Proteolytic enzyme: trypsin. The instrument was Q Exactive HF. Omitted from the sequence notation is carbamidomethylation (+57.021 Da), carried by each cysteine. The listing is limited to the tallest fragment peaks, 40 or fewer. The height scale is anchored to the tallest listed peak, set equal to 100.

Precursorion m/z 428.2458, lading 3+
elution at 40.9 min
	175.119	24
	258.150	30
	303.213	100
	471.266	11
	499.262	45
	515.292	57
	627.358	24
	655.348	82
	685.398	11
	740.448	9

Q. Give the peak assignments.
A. y1 at 175.119, y4++ at 258.150, y2 at 303.213, a5 at 471.266, b5 at 499.262, y4 at 515.292, a7 at 627.358, b7 at 655.348, y6 at 685.398

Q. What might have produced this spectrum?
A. RPSSAVGIPDKR 0.99

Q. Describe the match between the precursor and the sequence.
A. The calculated m/z comes out at 428.2457, for an error of +0.2 ppm.

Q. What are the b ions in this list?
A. b5 and b7.

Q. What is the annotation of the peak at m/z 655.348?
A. The annotation at m/z 655.348 is b7, which stands for the first 7 residues (RPSSAVG), charge 1+.

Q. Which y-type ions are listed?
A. y1, y2, y4 and y6.